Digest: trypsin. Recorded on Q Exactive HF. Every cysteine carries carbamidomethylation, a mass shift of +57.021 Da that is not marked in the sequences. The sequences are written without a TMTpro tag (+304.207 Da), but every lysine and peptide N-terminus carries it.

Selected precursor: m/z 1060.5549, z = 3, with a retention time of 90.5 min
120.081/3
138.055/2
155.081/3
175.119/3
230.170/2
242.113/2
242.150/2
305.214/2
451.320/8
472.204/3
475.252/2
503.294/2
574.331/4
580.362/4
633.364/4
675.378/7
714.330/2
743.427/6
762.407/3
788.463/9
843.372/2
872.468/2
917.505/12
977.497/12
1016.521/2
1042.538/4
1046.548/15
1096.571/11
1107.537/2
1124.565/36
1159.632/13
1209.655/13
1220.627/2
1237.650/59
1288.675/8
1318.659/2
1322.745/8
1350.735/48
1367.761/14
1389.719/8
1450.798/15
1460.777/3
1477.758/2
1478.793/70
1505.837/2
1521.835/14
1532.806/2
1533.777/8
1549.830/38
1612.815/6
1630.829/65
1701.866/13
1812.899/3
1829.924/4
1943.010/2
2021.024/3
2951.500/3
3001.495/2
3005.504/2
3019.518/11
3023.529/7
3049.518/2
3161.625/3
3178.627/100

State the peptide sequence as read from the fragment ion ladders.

The precursor ion (m/z 1060.5549, charge 3+) has a neutral mass of 3178.643 Da.

y fragments, read from the C-terminus, starting with one water and one proton (19.018):
y1 175.119: +156.101 = R
y? 503.294: +328.175 = a gap, left open
y? 574.331: +71.037 = A
y? 675.378: +101.047 = T
y? 788.463: +113.085 = L/I
y? 917.505: +129.042 = E
y? 1046.548: +129.043 = E
y? 1159.632: +113.084 = L/I
y? 1288.675: +129.043 = E
y? 1389.719: +101.044 = T
y? 1533.777: +144.058 = perhaps G + S (order unknown)
y? 1630.829: +97.052 = P
y? 1701.866: +71.037 = A
y? 1829.924: +128.058 = Q
y? 1943.010: +113.086 = L/I
The gap from the last y ion to the whole peptide (MH+) is 1236.64, which corresponds to a gap, left open

b series, N-terminal residue first, counted from a proton (1.007):
b? 633.364: +632.357 = a gap, left open
b? 762.407: +129.043 = E
b? 977.497: +215.090 = perhaps N + T, or Q + S (order unknown)
b? 1124.565: +147.068 = F
b? 1237.650: +113.085 = L/I
b? 1350.735: +113.085 = L/I
b? 1478.793: +128.058 = Q
b? 1549.830: +71.037 = A
b? 2021.024: +471.194 = a gap, left open

What the steps support is [gap 632.357]E[gap 215.090]FLLQAP[gap 144.058]TELEELTA[gap 328.175]R; they leave the rest open. Read L as L or I.

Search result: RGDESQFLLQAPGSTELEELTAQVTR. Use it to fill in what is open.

The gap of 632.357 is [TMTpro]-RGD, calculated 632.357.
The gap of 215.090 is SQ, calculated 215.091.
The gap of 144.058 is GS, calculated 144.053.
The gap of 328.175 is QVT, calculated 328.175.
The peptide's calculated mass is 3178.643 Da.

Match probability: 99%
Peak labels: 1478.79 [b10], 1630.83 [y15], 1237.65 [b8], 1350.74 [b9], 1549.83 [b11], 1124.57 [b7], 1046.55 [y9], 1450.80 [a10], 1521.84 [a11], 1701.87 [y16], 1159.63 [y10], 1209.66 [a8], 977.50 [b6], 917.51 [y8], 1096.57 [a7], 788.46 [y7], 1533.78 [y14], 1389.72 [y12], 1322.75 [a9], 1288.68 [y11], 675.38 [y6], 1612.82 [y15-H2O], 633.36 [b3], 574.33 [y5], 1829.92 [y17], 120.08 [imm(F)], 2021.02 [b16], 1812.90 [y17-NH3], 155.08 [PG internal], 175.12 [y1], 762.41 [b4], 472.20 [PGSTE internal], 1460.78 [b10-H2O], 1532.81 [b11-NH3], 1107.54 [b7-NH3], 1220.63 [b8-NH3], 503.29 [y4], 242.15 [LQ internal], 242.11 [PGS internal], 305.21 [whole tag], 1943.01 [y18]